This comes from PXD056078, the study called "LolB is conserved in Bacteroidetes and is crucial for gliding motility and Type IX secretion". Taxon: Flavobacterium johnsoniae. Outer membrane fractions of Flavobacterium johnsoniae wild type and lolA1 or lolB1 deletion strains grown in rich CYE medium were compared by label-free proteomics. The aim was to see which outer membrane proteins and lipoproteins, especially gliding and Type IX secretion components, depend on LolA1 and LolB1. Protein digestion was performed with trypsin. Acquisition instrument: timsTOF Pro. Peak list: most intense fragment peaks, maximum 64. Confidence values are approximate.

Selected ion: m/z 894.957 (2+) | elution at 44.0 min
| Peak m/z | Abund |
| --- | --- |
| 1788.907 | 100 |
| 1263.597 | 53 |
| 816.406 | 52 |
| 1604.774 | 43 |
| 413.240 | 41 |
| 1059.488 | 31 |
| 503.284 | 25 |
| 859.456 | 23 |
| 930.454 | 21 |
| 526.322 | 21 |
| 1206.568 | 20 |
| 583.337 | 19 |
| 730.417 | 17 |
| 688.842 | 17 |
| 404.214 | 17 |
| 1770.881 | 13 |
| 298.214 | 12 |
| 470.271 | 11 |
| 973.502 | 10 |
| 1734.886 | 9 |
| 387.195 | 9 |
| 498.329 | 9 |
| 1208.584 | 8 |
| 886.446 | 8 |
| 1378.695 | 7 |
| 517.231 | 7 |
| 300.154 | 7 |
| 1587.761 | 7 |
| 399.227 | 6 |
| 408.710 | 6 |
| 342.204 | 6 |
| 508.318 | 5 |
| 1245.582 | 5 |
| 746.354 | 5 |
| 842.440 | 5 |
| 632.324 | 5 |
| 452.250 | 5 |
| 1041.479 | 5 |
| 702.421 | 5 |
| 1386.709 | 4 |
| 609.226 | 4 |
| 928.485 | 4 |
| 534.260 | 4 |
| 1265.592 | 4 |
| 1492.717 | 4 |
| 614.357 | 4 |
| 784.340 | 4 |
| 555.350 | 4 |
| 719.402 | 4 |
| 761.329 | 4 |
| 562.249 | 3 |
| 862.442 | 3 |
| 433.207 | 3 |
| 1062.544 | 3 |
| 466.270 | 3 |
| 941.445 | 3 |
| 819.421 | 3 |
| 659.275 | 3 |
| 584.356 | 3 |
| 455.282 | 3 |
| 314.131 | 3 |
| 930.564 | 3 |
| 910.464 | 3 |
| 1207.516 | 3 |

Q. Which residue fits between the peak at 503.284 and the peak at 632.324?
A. The difference is 129.040, which corresponds to glutamate (E), residue mass 129.043.

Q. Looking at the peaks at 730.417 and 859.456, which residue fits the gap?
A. Subtraction gives 129.039, which matches the residue mass of glutamate (E) (129.043).

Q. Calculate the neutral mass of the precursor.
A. The m/z less the proton mass (1.00728), all multiplied by 2, is 1787.899 Da.

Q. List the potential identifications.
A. AILDLGFENPSEVQEK
Certainty: high

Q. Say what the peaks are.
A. b3 (298.214); internal ILD (342.204); y3-NH3 (387.195); internal LDLG (399.227); y3 (404.214); b4 (413.240); internal DLGF (433.207); a5 (498.329); y4 (503.284); b5-H2O (508.318); b5 (526.322); a6 (555.350); b6 (583.337); y5 (632.324); y12^2 (688.842); a7 (702.421); b7 (730.417); y13^2 (746.354); y7 (816.406); b8 (859.456); parent-NH3^2 (886.446); y8 (930.454); b9 (973.502); y9-H2O (1041.479); y9 (1059.488); y10 (1206.568); y11-H2O (1245.582); y11 (1263.597); y14-NH3 (1587.761); y14 (1604.774); parent (1788.907)

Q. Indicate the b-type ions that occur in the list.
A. b3, b4, b5, b6, b7, b8 and b9.

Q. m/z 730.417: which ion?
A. The peak at m/z 730.417 is assigned to b7, which represents the first 7 residues (AILDLGF), charge 1+.

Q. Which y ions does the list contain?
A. y3, y4, y5, y7, y8, y9, y10, y11, y12, y13 and y14.

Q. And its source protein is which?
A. RNA helicase (SAMN05444388_105149, A0A1M7BQJ1), residues 16 to 31 (other genes whose proteins hold it: 1).